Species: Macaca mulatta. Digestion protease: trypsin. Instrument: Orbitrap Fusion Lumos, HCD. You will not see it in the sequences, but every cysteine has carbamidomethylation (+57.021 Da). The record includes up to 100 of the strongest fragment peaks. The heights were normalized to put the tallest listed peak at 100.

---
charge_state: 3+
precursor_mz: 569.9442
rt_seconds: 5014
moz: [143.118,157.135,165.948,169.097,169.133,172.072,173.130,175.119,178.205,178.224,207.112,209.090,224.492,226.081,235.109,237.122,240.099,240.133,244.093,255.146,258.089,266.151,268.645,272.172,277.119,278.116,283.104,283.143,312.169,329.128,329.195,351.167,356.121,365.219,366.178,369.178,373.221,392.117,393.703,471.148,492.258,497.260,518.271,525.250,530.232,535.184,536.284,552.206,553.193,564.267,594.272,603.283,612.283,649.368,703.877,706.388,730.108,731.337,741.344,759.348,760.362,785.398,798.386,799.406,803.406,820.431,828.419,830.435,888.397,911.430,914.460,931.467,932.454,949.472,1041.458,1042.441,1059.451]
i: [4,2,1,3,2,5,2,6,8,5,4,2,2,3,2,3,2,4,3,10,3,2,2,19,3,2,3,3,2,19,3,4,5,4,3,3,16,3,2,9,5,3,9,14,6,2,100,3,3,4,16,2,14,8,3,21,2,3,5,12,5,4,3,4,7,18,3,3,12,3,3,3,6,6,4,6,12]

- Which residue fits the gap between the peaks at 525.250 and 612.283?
  Gap of 87.033 observed, consistent with residue mass 87.032 for serine (S).

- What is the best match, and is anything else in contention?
  - CPAPVSFENGIYTPR (very high)

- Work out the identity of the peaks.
  y1 = 175.119; y2 = 272.172; y3 = 373.221; y4 = 536.284; y4++ = 268.645; y5 = 649.368; y6 = 706.388; y7 = 820.431; y8 = 949.472; b2 = 258.089; b3 = 329.128; b5 = 525.250; b6 = 612.283; b7 = 759.348; b8 = 888.397; b10 = 1059.451; y2-NH3 = 255.146; y4-H2O = 518.271; y7-NH3 = 803.406; y8-H2O = 931.467; y8-NH3 = 932.454; b6-H2O = 594.272; b7-H2O = 741.344; b10-H2O = 1041.458; b10-NH3 = 1042.441; precursor-NH3+++ = 564.267; int. PA = 169.097; int. NG = 172.072; int. SF-CO = 207.112; int. EN-H2O = 226.081; int. SF = 235.109; int. EN = 244.093; int. PAP = 266.151; int. FE = 277.119; int. PAPV = 365.219